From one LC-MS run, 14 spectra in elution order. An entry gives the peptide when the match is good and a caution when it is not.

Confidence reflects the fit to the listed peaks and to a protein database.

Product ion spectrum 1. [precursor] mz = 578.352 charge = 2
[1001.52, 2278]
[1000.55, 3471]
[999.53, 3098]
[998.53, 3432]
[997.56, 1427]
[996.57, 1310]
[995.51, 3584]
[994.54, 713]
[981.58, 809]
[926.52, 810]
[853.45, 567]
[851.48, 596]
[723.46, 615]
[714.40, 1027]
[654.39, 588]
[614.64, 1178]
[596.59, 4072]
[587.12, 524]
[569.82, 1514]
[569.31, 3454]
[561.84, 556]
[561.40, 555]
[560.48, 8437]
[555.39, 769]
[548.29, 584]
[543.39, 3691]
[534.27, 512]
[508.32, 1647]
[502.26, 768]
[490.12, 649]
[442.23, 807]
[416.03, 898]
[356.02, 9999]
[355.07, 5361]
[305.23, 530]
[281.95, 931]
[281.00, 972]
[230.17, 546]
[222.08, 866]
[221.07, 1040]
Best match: (tmtpro)-HLVAQQR
Certainty: medium, 65%
Runners-up: none of these (very low, 35%)
Explained peaks:
[1001.52, 2278] "none"
[1000.55, 3471] "none"
[999.53, 3098] "none"
[998.53, 3432] "none"
[997.56, 1427] "none"
[996.57, 1310] "none"
[995.51, 3584] "none"
[994.54, 713] "none"
[981.58, 809] "b6"
[926.52, 810] "none"
[853.45, 567] "b5"
[851.48, 596] "none"
[723.46, 615] "none"
[714.40, 1027] "y6"
[654.39, 588] "b3"
[614.64, 1178] "none"
[596.59, 4072] "none"
[587.12, 524] "none"
[569.82, 1514] "none"
[569.31, 3454] "precursor-H2O 2+"
[561.84, 556] "none"
[561.40, 555] "none"
[560.48, 8437] "none"
[555.39, 769] "b2"
[548.29, 584] "none"
[543.39, 3691] "none"
[534.27, 512] "none"
[508.32, 1647] "none"
[502.26, 768] "y4"
[490.12, 649] "none"
[442.23, 807] "b1"
[416.03, 898] "none"
[356.02, 9999] "none"
[355.07, 5361] "none"
[305.23, 530] "none"
[281.95, 931] "none"
[281.00, 972] "none"
[230.17, 546] "none"
[222.08, 866] "none"
[221.07, 1040] "none"

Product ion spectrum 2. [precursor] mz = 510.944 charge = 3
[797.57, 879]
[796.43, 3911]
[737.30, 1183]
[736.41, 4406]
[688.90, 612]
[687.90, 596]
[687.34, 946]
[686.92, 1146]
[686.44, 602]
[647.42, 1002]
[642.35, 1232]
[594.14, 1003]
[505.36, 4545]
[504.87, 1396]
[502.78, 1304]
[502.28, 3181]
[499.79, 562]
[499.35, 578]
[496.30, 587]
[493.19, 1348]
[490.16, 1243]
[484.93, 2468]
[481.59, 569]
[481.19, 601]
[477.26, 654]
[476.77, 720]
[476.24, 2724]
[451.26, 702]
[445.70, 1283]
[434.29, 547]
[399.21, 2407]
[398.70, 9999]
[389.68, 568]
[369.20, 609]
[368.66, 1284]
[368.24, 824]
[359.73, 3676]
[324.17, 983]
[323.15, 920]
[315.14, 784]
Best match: unassigned

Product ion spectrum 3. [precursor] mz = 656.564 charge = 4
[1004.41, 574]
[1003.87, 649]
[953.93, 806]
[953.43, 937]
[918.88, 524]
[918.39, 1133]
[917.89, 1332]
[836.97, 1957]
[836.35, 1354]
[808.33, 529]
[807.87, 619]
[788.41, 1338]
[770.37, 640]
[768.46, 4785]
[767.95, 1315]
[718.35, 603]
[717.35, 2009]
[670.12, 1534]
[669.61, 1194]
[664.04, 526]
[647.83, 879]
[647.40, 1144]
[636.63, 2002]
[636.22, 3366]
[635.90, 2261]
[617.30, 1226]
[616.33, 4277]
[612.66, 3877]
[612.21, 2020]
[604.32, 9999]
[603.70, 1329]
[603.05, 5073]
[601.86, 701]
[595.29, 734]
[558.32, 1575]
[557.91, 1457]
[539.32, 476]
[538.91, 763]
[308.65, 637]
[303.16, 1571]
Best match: not identified

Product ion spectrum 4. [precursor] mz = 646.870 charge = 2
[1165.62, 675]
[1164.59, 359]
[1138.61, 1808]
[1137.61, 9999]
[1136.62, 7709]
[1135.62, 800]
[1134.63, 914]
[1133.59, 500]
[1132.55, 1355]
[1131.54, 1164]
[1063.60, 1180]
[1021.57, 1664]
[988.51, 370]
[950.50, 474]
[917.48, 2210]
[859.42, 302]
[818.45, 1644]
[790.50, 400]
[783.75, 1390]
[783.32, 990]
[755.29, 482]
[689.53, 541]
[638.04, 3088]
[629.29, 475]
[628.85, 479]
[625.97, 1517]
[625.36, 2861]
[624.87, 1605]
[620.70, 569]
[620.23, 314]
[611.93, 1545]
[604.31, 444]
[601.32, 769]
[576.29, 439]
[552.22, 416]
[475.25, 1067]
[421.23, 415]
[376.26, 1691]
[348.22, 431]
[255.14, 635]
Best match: none found

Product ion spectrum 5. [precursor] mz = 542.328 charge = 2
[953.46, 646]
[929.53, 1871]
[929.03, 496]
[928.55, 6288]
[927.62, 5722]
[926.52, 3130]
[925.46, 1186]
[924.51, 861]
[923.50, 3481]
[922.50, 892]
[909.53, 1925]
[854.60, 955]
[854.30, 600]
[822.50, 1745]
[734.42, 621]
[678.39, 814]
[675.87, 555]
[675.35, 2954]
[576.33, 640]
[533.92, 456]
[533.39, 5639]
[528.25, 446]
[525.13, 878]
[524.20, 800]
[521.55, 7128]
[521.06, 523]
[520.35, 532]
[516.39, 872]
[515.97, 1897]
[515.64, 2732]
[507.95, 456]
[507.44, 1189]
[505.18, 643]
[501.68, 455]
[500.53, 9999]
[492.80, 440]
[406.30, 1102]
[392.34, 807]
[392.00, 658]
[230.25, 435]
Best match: (tmtpro)-TVAVFSR
Certainty: fairly high, 85%
Runners-up: none of these (very low, 15%)
Explained peaks:
[953.46, 646] "none"
[929.53, 1871] "none"
[929.03, 496] "none"
[928.55, 6288] "none"
[927.62, 5722] "none"
[926.52, 3130] "none"
[925.46, 1186] "none"
[924.51, 861] "none"
[923.50, 3481] "none"
[922.50, 892] "none"
[909.53, 1925] "b6"
[854.60, 955] "none"
[854.30, 600] "none"
[822.50, 1745] "b5"
[734.42, 621] "none"
[678.39, 814] "y6"
[675.87, 555] "none"
[675.35, 2954] "b4"
[576.33, 640] "b3"
[533.92, 456] "none"
[533.39, 5639] "precursor-H2O 2+"
[528.25, 446] "none"
[525.13, 878] "none"
[524.20, 800] "none"
[521.55, 7128] "none"
[521.06, 523] "none"
[520.35, 532] "none"
[516.39, 872] "none"
[515.97, 1897] "none"
[515.64, 2732] "none"
[507.95, 456] "none"
[507.44, 1189] "none"
[505.18, 643] "b2"
[501.68, 455] "none"
[500.53, 9999] "none"
[492.80, 440] "none"
[406.30, 1102] "b1"
[392.34, 807] "none"
[392.00, 658] "none"
[230.25, 435] "none"

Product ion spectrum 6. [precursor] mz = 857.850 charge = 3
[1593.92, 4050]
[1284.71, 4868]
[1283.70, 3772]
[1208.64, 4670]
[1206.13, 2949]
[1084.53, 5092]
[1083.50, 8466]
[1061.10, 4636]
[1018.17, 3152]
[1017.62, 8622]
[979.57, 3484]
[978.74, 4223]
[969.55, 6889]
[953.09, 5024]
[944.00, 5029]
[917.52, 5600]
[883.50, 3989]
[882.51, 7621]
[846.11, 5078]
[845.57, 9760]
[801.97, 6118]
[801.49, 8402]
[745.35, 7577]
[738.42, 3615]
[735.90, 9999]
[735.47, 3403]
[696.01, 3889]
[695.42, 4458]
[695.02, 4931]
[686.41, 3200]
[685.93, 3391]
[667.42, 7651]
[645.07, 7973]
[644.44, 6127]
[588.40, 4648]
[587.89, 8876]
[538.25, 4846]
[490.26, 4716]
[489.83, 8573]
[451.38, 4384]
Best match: (tmtpro)-K(tmtpro)AGIPVITVNSGSAESK(tmtpro) isolated at M+1
Certainty: fairly high, 90%
Explained peaks:
[1593.92, 4050] "none"
[1284.71, 4868] "none"
[1283.70, 3772] "y10"
[1208.64, 4670] "none"
[1206.13, 2949] "none"
[1084.53, 5092] "y8 13C"
[1083.50, 8466] "y8"
[1061.10, 4636] "b16 2+"
[1018.17, 3152] "none"
[1017.62, 8622] "none"
[979.57, 3484] "none"
[978.74, 4223] "b4"
[969.55, 6889] "y7"
[953.09, 5024] "none"
[944.00, 5029] "none"
[917.52, 5600] "y16 2+"
[883.50, 3989] "y6 13C"
[882.51, 7621] "y6"
[846.11, 5078] "none"
[845.57, 9760] "none"
[801.97, 6118] "none"
[801.49, 8402] "b10 2+"
[745.35, 7577] "none"
[738.42, 3615] "y4"
[735.90, 9999] "none"
[735.47, 3403] "none"
[696.01, 3889] "none"
[695.42, 4458] "none"
[695.02, 4931] "b8 2+"
[686.41, 3200] "none"
[685.93, 3391] "none"
[667.42, 7651] "y3"
[645.07, 7973] "none"
[644.44, 6127] "b7 2+"
[588.40, 4648] "none"
[587.89, 8876] "b6 2+"
[538.25, 4846] "y2 or b5 2+"
[490.26, 4716] "none"
[489.83, 8573] "b4 2+"
[451.38, 4384] "y1"

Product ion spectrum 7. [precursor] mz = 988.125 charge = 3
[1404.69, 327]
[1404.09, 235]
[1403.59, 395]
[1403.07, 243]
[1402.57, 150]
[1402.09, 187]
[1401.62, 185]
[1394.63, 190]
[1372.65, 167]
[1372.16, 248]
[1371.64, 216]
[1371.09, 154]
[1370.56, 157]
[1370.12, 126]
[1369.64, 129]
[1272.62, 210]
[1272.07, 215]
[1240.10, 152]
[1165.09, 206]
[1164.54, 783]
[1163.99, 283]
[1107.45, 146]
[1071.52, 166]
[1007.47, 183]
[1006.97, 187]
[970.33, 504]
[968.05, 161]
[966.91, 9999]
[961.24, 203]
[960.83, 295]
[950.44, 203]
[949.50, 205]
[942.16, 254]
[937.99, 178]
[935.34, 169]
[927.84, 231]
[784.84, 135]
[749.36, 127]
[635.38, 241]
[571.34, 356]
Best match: not identified

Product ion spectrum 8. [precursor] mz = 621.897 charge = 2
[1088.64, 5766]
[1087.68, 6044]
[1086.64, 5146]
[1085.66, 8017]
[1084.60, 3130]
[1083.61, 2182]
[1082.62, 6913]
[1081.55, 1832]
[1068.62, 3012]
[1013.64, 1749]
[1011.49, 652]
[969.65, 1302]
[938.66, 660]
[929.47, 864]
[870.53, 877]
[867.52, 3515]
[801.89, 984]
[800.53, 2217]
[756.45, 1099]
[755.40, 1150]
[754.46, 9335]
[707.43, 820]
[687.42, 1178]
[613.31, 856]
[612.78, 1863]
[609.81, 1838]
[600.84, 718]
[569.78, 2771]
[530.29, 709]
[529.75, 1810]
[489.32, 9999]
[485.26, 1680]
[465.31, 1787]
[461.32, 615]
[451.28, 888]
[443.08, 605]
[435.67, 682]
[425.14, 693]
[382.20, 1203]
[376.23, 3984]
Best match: (tmtpro)-AIPGLNVVR
Certainty: fairly high, 90%
Explained peaks:
[1088.64, 5766] "none"
[1087.68, 6044] "none"
[1086.64, 5146] "none"
[1085.66, 8017] "none"
[1084.60, 3130] "none"
[1083.61, 2182] "none"
[1082.62, 6913] "none"
[1081.55, 1832] "none"
[1068.62, 3012] "b8"
[1013.64, 1749] "none"
[1011.49, 652] "none"
[969.65, 1302] "b7"
[938.66, 660] "none"
[929.47, 864] "none"
[870.53, 877] "b6"
[867.52, 3515] "y8"
[801.89, 984] "none"
[800.53, 2217] "none"
[756.45, 1099] "none"
[755.40, 1150] "y7 13C"
[754.46, 9335] "y7"
[707.43, 820] "none"
[687.42, 1178] "none"
[613.31, 856] "none"
[612.78, 1863] "precursor-H2O 2+"
[609.81, 1838] "none"
[600.84, 718] "none"
[569.78, 2771] "none"
[530.29, 709] "none"
[529.75, 1810] "none"
[489.32, 9999] "b2"
[485.26, 1680] "none"
[465.31, 1787] "none"
[461.32, 615] "a2"
[451.28, 888] "none"
[443.08, 605] "none"
[435.67, 682] "none"
[425.14, 693] "none"
[382.20, 1203] "none"
[376.23, 3984] "b1"

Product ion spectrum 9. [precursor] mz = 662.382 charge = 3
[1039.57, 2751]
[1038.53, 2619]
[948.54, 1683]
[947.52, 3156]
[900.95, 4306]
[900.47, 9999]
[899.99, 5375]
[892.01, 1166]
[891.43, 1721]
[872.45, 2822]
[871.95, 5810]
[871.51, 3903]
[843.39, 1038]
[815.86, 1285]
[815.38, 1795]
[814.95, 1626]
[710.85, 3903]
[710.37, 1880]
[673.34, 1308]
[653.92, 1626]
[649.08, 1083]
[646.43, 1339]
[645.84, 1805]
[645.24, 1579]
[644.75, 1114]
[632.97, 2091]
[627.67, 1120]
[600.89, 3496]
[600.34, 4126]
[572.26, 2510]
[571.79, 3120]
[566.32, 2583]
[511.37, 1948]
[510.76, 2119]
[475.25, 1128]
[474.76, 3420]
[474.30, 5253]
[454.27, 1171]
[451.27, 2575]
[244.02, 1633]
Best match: no reliable match

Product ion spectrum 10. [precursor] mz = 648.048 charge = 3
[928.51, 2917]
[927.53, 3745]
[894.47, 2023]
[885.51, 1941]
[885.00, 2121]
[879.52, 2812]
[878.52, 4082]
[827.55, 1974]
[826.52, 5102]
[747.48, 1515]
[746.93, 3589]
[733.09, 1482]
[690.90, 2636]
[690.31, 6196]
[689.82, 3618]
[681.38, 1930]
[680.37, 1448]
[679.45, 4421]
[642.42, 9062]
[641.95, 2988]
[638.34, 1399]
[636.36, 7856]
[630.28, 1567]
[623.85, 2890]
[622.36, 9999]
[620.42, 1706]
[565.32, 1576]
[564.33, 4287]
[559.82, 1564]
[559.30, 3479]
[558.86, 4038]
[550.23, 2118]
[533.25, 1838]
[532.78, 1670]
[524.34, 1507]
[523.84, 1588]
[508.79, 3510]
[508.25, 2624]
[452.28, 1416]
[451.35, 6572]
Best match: unknown

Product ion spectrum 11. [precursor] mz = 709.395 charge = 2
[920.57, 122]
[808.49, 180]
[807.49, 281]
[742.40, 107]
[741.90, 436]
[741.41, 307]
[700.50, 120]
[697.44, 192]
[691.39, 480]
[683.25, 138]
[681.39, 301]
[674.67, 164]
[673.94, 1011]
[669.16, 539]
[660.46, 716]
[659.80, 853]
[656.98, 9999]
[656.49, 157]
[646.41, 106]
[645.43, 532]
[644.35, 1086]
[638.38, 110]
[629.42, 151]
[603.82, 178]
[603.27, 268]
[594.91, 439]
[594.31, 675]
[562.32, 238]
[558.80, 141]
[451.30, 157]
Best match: no confident match

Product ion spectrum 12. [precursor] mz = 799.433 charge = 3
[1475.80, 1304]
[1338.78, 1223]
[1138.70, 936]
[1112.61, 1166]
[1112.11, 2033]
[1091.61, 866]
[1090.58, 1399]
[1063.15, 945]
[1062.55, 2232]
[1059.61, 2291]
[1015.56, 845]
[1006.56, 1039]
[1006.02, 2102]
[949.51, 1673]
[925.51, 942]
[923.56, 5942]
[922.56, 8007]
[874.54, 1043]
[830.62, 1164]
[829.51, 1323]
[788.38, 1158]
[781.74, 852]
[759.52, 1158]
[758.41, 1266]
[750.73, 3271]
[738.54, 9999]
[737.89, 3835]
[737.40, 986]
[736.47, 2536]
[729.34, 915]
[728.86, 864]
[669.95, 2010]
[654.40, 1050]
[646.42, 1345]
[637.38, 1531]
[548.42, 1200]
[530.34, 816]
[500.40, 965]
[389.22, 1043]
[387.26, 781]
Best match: no peptide assigned

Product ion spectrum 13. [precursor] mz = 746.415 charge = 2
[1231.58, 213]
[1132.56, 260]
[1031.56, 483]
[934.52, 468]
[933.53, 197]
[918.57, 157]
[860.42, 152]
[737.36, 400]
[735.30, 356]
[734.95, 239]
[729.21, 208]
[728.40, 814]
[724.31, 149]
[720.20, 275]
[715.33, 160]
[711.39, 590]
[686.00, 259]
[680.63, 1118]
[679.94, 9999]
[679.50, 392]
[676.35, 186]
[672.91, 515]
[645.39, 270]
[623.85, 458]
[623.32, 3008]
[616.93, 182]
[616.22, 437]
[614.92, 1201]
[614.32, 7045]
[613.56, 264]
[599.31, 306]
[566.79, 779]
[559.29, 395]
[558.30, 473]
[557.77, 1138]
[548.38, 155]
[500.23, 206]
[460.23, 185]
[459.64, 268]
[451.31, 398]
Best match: (tmtpro)-DAVEQALTLLD
Certainty: fairly high, 90%
Explained peaks:
[1231.58, 213] "none"
[1132.56, 260] "b8"
[1031.56, 483] "b7"
[934.52, 468] "none"
[933.53, 197] "none"
[918.57, 157] "b6"
[860.42, 152] "none"
[737.36, 400] "precursor-H2O 2+"
[735.30, 356] "none"
[734.95, 239] "none"
[729.21, 208] "none"
[728.40, 814] "none"
[724.31, 149] "none"
[720.20, 275] "none"
[715.33, 160] "none"
[711.39, 590] "none"
[686.00, 259] "none"
[680.63, 1118] "none"
[679.94, 9999] "none"
[679.50, 392] "none"
[676.35, 186] "none"
[672.91, 515] "none"
[645.39, 270] "y6"
[623.85, 458] "none"
[623.32, 3008] "none"
[616.93, 182] "none"
[616.22, 437] "none"
[614.92, 1201] "none"
[614.32, 7045] "none"
[613.56, 264] "none"
[599.31, 306] "none"
[566.79, 779] "none"
[559.29, 395] "none"
[558.30, 473] "none"
[557.77, 1138] "none"
[548.38, 155] "none"
[500.23, 206] "none"
[460.23, 185] "none"
[459.64, 268] "none"
[451.31, 398] "none"

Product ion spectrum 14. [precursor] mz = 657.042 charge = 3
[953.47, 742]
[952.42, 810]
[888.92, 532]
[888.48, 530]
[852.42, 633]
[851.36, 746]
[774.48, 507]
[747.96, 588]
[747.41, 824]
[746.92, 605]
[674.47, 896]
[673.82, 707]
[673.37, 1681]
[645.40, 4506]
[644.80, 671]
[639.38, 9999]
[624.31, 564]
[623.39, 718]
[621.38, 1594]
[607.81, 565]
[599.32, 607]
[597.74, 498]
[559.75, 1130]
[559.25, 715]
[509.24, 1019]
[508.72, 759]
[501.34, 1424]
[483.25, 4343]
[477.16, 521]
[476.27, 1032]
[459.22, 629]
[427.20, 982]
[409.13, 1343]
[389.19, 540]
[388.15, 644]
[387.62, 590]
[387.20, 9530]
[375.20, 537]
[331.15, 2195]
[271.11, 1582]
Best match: no peptide assigned

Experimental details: The sample originates from Streptomyces formicae. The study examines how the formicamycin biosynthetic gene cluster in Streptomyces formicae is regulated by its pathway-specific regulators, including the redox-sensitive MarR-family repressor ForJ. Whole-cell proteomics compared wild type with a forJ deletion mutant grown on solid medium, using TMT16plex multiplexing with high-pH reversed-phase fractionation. The enzyme used for digestion was trypsin. Instrument = Orbitrap Eclipse; fragmentation = CID. Fragments were measured at unit resolution, so match them within 0.5 m/z.